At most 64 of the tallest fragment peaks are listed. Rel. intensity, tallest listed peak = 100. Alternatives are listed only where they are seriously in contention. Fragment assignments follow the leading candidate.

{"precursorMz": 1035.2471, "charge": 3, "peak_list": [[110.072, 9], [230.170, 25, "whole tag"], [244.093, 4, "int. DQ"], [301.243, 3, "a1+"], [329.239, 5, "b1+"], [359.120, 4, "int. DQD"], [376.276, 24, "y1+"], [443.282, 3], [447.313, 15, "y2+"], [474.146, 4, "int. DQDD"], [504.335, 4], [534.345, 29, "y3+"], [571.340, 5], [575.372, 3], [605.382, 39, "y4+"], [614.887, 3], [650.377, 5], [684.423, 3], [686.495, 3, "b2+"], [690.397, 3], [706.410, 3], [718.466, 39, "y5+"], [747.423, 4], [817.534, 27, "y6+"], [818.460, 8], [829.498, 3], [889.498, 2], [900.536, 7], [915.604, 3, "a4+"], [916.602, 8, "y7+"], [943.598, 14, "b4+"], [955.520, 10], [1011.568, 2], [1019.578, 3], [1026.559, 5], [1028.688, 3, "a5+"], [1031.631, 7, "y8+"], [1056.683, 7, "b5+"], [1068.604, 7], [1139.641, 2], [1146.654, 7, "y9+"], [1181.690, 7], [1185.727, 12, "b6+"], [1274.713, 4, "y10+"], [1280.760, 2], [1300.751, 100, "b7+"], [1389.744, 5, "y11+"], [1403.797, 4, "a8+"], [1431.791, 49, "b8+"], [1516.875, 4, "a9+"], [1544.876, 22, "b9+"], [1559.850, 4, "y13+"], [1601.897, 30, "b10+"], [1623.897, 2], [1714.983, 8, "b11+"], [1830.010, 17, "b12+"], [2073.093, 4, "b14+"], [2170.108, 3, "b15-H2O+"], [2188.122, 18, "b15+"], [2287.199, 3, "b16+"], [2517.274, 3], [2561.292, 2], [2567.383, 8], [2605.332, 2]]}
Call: [TMT6plex]-VK[TMT6plex]QEIEDMIGLDQDDVVLASAK[TMT6plex] 99%
Molecular formula: C127[13C]12H234N29[15N]3O44S
Monoisotopic mass: 3102.7091 Da
Mass error: +3.3 ppm
Share of listed intensity explained: 82%
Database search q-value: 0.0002
Protein match: Elongation factor 4 (lepA, P65271)
Location: 152-173
Residues the ladder does not order: Q3-E4

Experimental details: In terms of species, the sample is from Staphylococcus aureus. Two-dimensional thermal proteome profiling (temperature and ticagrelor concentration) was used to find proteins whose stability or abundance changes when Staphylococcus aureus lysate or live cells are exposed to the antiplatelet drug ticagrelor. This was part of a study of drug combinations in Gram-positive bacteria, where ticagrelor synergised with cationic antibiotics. Sample details: tmt mix: ticagrelor doses and temperatures (2D thermal proteome profiling). Cleaved with trypsin. The experiment used Q Exactive as its mass spectrometer.